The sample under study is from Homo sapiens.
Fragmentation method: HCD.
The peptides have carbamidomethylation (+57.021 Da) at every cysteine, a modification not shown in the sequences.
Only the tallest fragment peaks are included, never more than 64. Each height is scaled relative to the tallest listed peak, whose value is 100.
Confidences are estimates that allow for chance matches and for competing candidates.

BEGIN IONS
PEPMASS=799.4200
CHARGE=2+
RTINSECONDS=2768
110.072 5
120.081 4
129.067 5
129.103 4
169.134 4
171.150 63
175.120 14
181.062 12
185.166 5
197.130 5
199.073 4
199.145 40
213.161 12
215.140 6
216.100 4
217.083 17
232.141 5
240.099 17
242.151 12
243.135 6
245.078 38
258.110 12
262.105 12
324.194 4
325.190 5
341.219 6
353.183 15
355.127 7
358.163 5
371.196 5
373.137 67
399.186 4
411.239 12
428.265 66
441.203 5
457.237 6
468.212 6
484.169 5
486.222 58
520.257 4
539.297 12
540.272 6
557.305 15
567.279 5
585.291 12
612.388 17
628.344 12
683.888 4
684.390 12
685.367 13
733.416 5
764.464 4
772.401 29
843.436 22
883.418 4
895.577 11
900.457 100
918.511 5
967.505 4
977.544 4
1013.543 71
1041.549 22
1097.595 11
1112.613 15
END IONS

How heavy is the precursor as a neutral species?
1596.825 Da, the result of (m/z minus 1.00728) times 2.

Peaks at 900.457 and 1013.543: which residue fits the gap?
For a gap of 113.086, the match is leucine or isoleucine (L/I), with residue mass 113.084.

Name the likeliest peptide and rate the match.
DEQLVLGASQEPVGR (0.99)

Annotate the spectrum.
y(1)	175.12
y(2)	232.14
y(4)	428.27
y(5)	557.31
y(6)	685.37
y(7)	772.40
y(8)	843.44
y(9)	900.46
y(10)	1013.54
y(11)	1112.61
b(2)	245.08
b(3)	373.14
b(4)	486.22
b(5)	585.29
y(4)-NH3	411.24
y(5)-H2O	539.30
b(3)-H2O	355.13
b(4)-H2O	468.21
b(5)-H2O	567.28
a(2)	217.08
internal GA	129.07
internal PV-CO	169.13
internal LV-CO	185.17
internal PV	197.13
internal LV	213.16
internal SQ	216.10
internal EQ-H2O	240.10
internal QL	242.15
internal EQ	258.11
internal QLV	341.22
internal EQL-H2O	353.18
internal EQL	371.20